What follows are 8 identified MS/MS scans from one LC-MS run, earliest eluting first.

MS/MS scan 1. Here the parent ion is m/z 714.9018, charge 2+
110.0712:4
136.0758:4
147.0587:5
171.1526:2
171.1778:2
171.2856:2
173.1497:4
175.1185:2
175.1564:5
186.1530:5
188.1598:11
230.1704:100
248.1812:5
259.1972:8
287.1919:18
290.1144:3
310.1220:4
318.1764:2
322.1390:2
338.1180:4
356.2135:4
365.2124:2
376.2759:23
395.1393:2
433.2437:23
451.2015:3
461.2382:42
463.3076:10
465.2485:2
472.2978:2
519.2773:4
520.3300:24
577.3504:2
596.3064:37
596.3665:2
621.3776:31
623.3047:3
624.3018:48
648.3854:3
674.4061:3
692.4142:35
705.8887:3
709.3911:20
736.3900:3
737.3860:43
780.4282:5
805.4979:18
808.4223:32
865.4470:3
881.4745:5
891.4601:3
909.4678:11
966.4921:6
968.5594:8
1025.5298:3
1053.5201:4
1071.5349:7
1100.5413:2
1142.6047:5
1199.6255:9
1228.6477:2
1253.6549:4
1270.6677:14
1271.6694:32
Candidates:
- [+229.1629]-GC[+71.0371]YLATGSK[+229.1629] (0.90)
Protein: Gem-associated protein 5 (GEMIN5, Q8TEQ6)
Explained peaks: 230.1704 -> whole tag; 624.3018 -> b3; 737.3860 -> b4; 461.2382 -> b2; 596.3064 -> a3; 692.4142 -> y5; 808.4223 -> b5; 621.3776 -> y4; 520.3300 -> y3; 433.2437 -> a2; 376.2759 -> y1; 709.3911 -> a4; 287.1919 -> b1; 805.4979 -> y6; 909.4678 -> b6; 463.3076 -> y2; 259.1972 -> a1; 968.5594 -> y7; 966.4921 -> b7; 780.4282 -> a5; 881.4745 -> a6; 1142.6047 -> y8; 1053.5201 -> b8; 310.1220 -> int. C[+71.0371]Y-28; 136.0758 -> Imm-Y; 338.1180 -> int. C[+71.0371]Y; 451.2015 -> int. C[+71.0371]YL; 674.4061 -> y5-18; 705.8887 -> precursor-18^2; 1025.5298 -> a8; 891.4601 -> b6-18

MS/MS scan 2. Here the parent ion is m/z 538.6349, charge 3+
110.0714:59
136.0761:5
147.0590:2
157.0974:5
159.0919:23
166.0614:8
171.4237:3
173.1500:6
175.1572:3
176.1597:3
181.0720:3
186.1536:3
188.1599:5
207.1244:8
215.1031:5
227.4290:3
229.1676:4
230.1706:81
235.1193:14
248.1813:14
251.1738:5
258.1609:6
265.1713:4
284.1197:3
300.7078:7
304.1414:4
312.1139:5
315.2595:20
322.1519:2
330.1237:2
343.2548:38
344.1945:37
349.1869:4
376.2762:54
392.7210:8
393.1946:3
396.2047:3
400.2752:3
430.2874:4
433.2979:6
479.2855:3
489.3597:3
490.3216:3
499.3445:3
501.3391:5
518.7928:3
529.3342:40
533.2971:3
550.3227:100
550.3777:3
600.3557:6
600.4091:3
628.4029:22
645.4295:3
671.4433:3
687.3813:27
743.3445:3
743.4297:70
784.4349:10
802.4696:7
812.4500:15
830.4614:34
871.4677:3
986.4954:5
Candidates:
- [+229.1629]-IWVDSPHC[+71.0371]K[+229.1629] (0.90)
Protein: Integrator complex subunit 1 (INTS1, Q8N201)
Explained peaks: 550.3227 -> y2; 230.1706 -> whole tag; 743.4297 -> b4; 110.0714 -> Imm-H; 376.2762 -> y1; 529.3342 -> b2; 343.2548 -> b1; 344.1945 -> y3^2; 830.4614 -> b5; 687.3813 -> y3; 159.0919 -> Imm-W; 628.4029 -> b3; 315.2595 -> a1; 812.4500 -> b5-18; 235.1193 -> int. PH; 784.4349 -> y4; 207.1244 -> int. PH-28; 392.7210 -> y4^2; 802.4696 -> a5; 312.1139 -> int. HC[+71.0371]; 986.4954 -> y6; 501.3391 -> a2; 215.1031 -> int. VD; 304.1414 -> int. SPH-18; 533.2971 -> y2-17; 600.4091 -> a3; 284.1197 -> int. HC[+71.0371]-28; 871.4677 -> y5; 322.1519 -> int. SPH

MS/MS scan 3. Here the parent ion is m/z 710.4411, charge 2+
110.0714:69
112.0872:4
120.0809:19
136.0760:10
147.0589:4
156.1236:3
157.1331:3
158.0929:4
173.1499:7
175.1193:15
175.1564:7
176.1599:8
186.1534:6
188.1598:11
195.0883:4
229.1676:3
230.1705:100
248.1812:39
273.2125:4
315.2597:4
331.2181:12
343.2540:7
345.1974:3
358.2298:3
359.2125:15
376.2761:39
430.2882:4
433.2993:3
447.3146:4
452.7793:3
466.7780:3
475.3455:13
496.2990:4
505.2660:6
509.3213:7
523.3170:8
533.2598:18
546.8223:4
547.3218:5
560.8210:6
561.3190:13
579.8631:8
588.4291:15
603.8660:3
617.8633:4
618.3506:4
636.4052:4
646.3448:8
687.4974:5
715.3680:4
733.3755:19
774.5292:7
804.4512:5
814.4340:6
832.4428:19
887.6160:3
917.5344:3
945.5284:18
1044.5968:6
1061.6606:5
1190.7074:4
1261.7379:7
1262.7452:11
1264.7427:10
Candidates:
- [+229.1629]-EC[+71.0371]LSVLVK[+229.1629] (0.90)
Protein: E3 ubiquitin-protein ligase HERC2 (HERC2, O95714)
Explained peaks: 230.1705 -> whole tag; 376.2761 -> y1; 733.3755 -> b4; 832.4428 -> b5; 533.2598 -> b2; 945.5284 -> b6; 588.4291 -> y3; 359.2125 -> b1; 475.3455 -> y2; 331.2181 -> a1; 646.3448 -> b3; 774.5292 -> y5; 505.2660 -> a2; 814.4340 -> b5-18; 1044.5968 -> b7; 804.4512 -> a5; 687.4974 -> y4; 1061.6606 -> y7; 618.3506 -> a3; 715.3680 -> b4-18; 917.5344 -> a6; 887.6160 -> y6

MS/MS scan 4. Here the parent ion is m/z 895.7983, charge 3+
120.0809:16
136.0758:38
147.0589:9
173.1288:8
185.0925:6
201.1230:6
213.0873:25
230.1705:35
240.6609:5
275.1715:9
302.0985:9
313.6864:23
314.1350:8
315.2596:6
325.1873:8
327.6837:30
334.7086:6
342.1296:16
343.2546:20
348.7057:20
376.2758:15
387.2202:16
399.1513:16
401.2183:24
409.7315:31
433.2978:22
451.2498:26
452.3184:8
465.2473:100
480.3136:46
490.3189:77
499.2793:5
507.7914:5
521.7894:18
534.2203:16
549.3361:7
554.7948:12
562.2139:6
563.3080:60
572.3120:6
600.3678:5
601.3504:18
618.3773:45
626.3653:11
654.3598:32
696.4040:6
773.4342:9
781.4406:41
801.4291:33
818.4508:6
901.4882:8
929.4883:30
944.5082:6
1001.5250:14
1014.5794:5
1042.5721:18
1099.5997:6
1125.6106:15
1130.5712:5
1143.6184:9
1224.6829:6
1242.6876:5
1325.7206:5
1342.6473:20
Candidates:
- [+229.1629]-LHC[+71.0371]FQLTVTPDEGYYQGGK[+229.1629] (0.90)
Protein: NEDD8-conjugating enzyme UBE2F (UBE2F, Q969M7)
Explained peaks: 465.2473 -> b5^2; 490.3189 -> y3; 563.3080 -> b7-18^2; 480.3136 -> b2; 618.3773 -> y4; 781.4406 -> y5; 136.0758 -> Imm-Y; 230.1705 -> whole tag; 801.4291 -> b4; 654.3598 -> b3; 327.6837 -> b3^2; 929.4883 -> b5; 213.0873 -> int. PD; 401.2183 -> b4^2; 433.2978 -> y2; 1342.6473 -> y10; 343.2546 -> b1; 601.3504 -> y4-17; 521.7894 -> b6^2; 1042.5721 -> b6; 342.1296 -> int. PDE; 120.0809 -> Imm-F; 399.1513 -> int. PDEG; 1125.6106 -> b7-18; 376.2758 -> y1; 1001.5250 -> y7; 626.3653 -> a3; 773.4342 -> a4; 302.0985 -> int. DEG; 1143.6184 -> b7; 452.3184 -> a2; 901.4882 -> a5; 314.1350 -> int. TPD; 173.1288 -> int. TV-28; 201.1230 -> int. TV; 562.2139 -> int. PDEGY; 944.5082 -> y6; 315.2596 -> a1; 185.0925 -> int. PD-28; 572.3120 -> b7^2; 1224.6829 -> b8-18; 1130.5712 -> y8; 1325.7206 -> b9-18; 600.3678 -> y4-18; 1014.5794 -> a6; 240.6609 -> b2^2; 1242.6876 -> b8

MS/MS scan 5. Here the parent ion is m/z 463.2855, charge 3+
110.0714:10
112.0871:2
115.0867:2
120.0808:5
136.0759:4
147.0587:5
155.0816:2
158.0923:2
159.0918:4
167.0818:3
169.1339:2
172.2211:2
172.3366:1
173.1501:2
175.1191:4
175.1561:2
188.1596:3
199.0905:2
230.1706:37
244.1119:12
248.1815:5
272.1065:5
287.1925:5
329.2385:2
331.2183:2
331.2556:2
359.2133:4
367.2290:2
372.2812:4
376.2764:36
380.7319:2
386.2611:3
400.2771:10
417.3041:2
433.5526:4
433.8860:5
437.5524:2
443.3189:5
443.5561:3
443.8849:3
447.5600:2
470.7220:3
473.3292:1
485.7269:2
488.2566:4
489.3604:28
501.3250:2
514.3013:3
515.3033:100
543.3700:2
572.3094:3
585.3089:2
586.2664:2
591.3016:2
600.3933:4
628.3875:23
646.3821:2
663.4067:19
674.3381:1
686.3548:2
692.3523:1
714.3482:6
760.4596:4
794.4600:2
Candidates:
- [+229.1629]-GLDLPC[+71.0371]LK[+229.1629] (0.90)
Protein: Interferon-induced helicase C domain-containing protein 1 (IFIH1, Q9BYX4)
Explained peaks: 515.3033 -> b3; 230.1706 -> whole tag; 376.2764 -> y1; 489.3604 -> y2; 628.3875 -> b4; 663.4067 -> y3; 244.1119 -> int. PC[+71.0371]-28; 400.2771 -> b2; 287.1925 -> b1; 272.1065 -> int. PC[+71.0371]; 760.4596 -> y4; 600.3933 -> a4; 372.2812 -> a2; 380.7319 -> y4^2; 646.3821 -> y3-17

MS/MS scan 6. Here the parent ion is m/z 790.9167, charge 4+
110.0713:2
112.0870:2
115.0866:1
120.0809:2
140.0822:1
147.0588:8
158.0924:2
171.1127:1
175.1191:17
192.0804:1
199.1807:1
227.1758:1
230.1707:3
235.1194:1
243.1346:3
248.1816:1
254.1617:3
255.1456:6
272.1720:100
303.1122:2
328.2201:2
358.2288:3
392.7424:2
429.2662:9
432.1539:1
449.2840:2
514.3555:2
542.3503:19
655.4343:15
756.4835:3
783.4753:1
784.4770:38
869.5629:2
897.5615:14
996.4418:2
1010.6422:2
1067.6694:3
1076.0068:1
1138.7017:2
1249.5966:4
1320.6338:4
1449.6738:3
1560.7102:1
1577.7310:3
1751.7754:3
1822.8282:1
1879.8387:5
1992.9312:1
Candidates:
- [+229.1629]-QALLELLGAC[+71.0371]QEAPRPHLGEFEADPR (0.90)
Protein: UMP-CMP kinase 2, mitochondrial (CMPK2, Q5EBM0)
Explained peaks: 272.1720 -> y2; 784.4770 -> b5; 542.3503 -> b3; 175.1191 -> y1; 655.4343 -> b4; 897.5615 -> b6; 429.2662 -> b2; 255.1456 -> y2-17; 1249.5966 -> y11-18; 358.2288 -> b1; 254.1617 -> y2-18; 1067.6694 -> b8; 230.1707 -> whole tag; 243.1346 -> int. LE; 756.4835 -> a5; 120.0809 -> Imm-F; 110.0713 -> Imm-H; 303.1122 -> int. C[+71.0371]Q; 1010.6422 -> b7; 158.0924 -> y1-17; 514.3555 -> a3; 112.0870 -> Imm-R-17; 1138.7017 -> b9; 869.5629 -> a6; 171.1127 -> int. LG; 432.1539 -> int. C[+71.0371]QE; 1076.0068 -> y19^2; 235.1194 -> int. PH; 199.1807 -> int. LL-28; 227.1758 -> int. LL

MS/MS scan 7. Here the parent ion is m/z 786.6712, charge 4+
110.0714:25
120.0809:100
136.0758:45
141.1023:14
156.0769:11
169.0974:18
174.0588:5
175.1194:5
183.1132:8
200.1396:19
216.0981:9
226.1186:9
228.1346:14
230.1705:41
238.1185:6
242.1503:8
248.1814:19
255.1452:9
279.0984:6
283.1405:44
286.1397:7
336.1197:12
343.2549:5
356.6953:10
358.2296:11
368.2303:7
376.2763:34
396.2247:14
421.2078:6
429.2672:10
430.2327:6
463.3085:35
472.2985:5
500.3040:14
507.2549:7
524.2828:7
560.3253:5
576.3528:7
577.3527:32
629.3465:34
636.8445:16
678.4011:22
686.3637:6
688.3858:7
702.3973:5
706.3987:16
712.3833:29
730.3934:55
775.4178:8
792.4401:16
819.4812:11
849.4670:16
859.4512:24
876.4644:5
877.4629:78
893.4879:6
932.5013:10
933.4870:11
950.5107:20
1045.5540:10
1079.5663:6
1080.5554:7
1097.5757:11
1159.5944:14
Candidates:
- [TMT6plex]-QAAETFPANIQVVYDGLFGTNTNSK[TMT6plex] (0.90)
Formula: C135[13C]8H221N33[15N]2O44
Calculated mass: 3142.6341 Da
Share of listed intensity explained: 81%
Bonds covered: 16 of 24
Protein: Proteasome adapter and scaffold protein ECM29 (ECPAS, Q5VYK3)
Explained peaks: 120.0809 -> Imm-F; 877.4629 -> b6; 730.3934 -> b5; 136.0758 -> Imm-Y; 283.1405 -> int. PAN; 230.1705 -> whole tag; 463.3085 -> y2; 376.2763 -> y1; 629.3465 -> b4; 577.3527 -> y3; 712.3833 -> b5-18; 859.4512 -> b6-18; 678.4011 -> y4; 950.5107 -> y7; 200.1396 -> int. NI-28; 169.0974 -> int. PA; 792.4401 -> y5; 849.4670 -> a6; 228.1346 -> int. NI; 396.2247 -> int. PANI; 1159.5944 -> b9; 141.1023 -> int. PA-28; 500.3040 -> b3; 336.1197 -> int. YDG; 1097.5757 -> y8; 358.2296 -> b1; 933.4870 -> y7-17; 932.5013 -> y7-18; 429.2672 -> b2; 1045.5540 -> b8; 216.0981 -> int. TN; 242.1503 -> int. IQ; 775.4178 -> y5-17; 524.2828 -> int. PANIQ; 286.1397 -> int. DGL; 1080.5554 -> y8-17; 1079.5663 -> y8-18; 279.0984 -> int. YD; 893.4879 -> y6; 702.3973 -> a5; 560.3253 -> y3-17; 876.4644 -> y6-17

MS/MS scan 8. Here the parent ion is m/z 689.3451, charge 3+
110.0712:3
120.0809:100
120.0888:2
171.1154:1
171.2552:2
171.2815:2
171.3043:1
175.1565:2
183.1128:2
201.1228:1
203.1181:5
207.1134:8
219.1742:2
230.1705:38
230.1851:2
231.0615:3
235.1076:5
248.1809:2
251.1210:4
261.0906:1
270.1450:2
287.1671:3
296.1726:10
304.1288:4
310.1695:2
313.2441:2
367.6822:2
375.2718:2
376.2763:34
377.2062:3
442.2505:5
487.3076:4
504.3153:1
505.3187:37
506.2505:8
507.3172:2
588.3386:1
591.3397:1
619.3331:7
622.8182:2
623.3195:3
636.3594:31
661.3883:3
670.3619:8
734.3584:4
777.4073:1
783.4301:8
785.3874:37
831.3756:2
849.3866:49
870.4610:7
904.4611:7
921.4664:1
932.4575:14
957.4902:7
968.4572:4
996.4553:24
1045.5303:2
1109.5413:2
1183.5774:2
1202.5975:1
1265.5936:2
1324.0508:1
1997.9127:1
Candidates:
- [TMT6plex]-M[Oxidation]EIDDFLSSFMEK[TMT6plex] (0.99)
Formula: C86[13C]8H146N16[15N]2O29S2
Calculated mass: 2065.0154 Da
Share of listed intensity explained: 85%
Bonds covered: 12 of 12
Protein: Vacuolar protein sorting-associated protein 37A (VPS37A, Q8NEZ2)
Explained peaks: 120.0809 -> Imm-F; 849.3866 -> b5; 230.1705 -> whole tag; 505.3187 -> y2; 785.3874 -> b5-64; 376.2763 -> y1; 636.3594 -> y3; 996.4553 -> b6; 932.4575 -> b6-64; 670.3619 -> b4-64; 783.4301 -> y4; 207.1134 -> int. SF-28; 506.2505 -> b2; 619.3331 -> b3; 957.4902 -> y6; 870.4610 -> y5; 442.2505 -> b2-64; 235.1076 -> int. SF; 734.3584 -> b4; 487.3076 -> y2-18; 968.4572 -> a6; 377.2062 -> b1; 231.0615 -> int. DD; 310.1695 -> y3-17^2; 1265.5936 -> b9-18; 183.1128 -> int. LS-18; 831.3756 -> b5-18; 1109.5413 -> b7; 201.1228 -> int. LS; 261.0906 -> int. ME; 591.3397 -> a3

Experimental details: Sample species: Homo sapiens. Conditions of this sample: strain: HUDEP2; material: cells; mixed conditions: wild type and HBB knockout. The protease here was trypsin. Spectra from LTQ Orbitrap, fragmentation method HCD.